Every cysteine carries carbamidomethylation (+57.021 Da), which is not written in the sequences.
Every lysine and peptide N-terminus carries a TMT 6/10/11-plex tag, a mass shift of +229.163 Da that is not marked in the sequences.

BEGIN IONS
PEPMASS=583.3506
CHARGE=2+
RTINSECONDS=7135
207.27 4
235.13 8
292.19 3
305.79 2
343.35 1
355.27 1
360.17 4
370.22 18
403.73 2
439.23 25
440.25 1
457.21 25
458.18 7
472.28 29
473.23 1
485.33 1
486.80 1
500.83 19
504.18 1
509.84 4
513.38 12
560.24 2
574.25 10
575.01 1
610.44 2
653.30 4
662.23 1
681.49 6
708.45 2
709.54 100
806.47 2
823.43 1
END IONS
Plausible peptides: {"LGLPVPHGF": "weak", "IGLPVPHGF": "weak"}
Neutral mass: 1164.687 Da
Peak labels, assuming the first:
360.17: y3
439.23: y4-H2O
440.25: y4-H2O isotope
457.21: y4
458.18: y4 isotope
472.28: b7 2+
500.83: b8 2+
513.38: b3
574.25: precursor-H2O 2+
610.44: b4
653.30: y6
681.49: a5
709.54: b5
806.47: b6

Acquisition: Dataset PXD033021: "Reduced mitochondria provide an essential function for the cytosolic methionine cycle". organism=Paratrimastix pyriformis. Recorded for this sample: material: cells; tmt channels: differential centrifugation subcellular fractions (LOPIT). The digesting enzyme was trypsin. Note that the data were acquired on Orbitrap Fusion with CID fragmentation. Expect fragment mass errors of up to 0.5 m/z.